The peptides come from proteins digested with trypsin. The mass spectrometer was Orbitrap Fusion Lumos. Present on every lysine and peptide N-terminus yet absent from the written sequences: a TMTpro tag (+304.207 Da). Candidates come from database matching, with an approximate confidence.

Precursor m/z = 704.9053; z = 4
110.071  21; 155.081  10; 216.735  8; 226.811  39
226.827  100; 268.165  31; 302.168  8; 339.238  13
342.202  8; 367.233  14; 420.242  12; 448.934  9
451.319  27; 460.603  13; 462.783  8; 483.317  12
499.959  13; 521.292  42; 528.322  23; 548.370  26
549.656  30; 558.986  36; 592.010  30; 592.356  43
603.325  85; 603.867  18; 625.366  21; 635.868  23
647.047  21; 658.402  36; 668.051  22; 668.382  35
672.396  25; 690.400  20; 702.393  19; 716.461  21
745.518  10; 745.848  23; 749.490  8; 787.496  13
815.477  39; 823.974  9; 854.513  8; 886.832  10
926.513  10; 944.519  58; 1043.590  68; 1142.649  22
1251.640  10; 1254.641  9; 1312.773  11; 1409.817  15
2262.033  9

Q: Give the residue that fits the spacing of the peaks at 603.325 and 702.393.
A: Here the gap is 99.068, a match for valine (V) with its residue mass of 99.068.

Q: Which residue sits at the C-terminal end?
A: Arginine, i.e. R.

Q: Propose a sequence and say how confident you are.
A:
1. DKLM(+15.99)ASHPGLVVELVPMVTR (near certain, 99%)

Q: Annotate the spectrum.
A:
mz,ion
603.325,y5
1043.590,y9
944.519,y8
592.356,b5^2+
521.292,b9^3+
815.477,y7
558.986,b10^3+
668.382,b13^3+ iso1
268.165,PGL internal
592.010,b11^3+
635.868,b6^2+
668.051,b13^3+
1142.649,y10
110.071,immonium H
702.393,y6
1409.817,y13
367.233,PGLV internal
483.317,b3^2+
420.242,b1
1312.773,y12
155.081,PG internal
926.513,y8-H2O
302.168,y5^2+
342.202,VEL internal